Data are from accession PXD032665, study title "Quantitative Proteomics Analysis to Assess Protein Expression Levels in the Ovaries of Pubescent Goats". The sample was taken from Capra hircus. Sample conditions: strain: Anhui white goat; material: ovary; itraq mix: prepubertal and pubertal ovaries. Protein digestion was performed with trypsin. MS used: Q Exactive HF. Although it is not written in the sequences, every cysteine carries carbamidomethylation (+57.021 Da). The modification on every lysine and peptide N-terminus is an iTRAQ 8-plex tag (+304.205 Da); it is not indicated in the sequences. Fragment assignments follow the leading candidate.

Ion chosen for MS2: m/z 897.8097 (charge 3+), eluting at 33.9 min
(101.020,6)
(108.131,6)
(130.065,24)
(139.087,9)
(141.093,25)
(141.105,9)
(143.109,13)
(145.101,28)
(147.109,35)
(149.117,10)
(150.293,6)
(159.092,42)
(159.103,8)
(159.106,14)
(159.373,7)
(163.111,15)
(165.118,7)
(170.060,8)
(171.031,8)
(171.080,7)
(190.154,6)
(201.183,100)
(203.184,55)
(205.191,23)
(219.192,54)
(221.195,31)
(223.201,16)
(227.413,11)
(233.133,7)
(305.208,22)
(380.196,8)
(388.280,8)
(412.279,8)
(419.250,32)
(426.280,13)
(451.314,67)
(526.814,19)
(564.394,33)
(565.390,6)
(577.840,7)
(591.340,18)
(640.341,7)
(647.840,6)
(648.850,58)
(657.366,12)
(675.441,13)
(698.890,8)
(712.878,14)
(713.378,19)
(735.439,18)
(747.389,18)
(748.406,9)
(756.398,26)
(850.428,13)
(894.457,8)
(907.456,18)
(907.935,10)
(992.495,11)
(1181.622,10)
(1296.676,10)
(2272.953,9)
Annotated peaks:
159.092,immonium W
305.208,cleaved tag
419.250,b1+
426.280,b2++
451.314,y1+
526.814,b4++
564.394,y2+
591.340,b5++
640.341,b6-NH3++
648.850,b6++
675.441,y3-NH3+
712.878,b7++
713.378,b7++ iso1
747.389,b8-H2O++
756.398,b8++
850.428,b10++
907.456,b11++
1296.676,b6+
Proposed sequence: NKSNEDQSMGNWQIK [very high, 99%]
Elemental formula: C94[13C]21H187N32[15N]3O36S
Monoisotopic mass: 2690.4214 Da
Share of listed intensity explained: 39%
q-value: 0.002
Observed mass: 2690.407 Da
Order not fixed by the main ion series: S3-N4, M9-G10, W12-Q13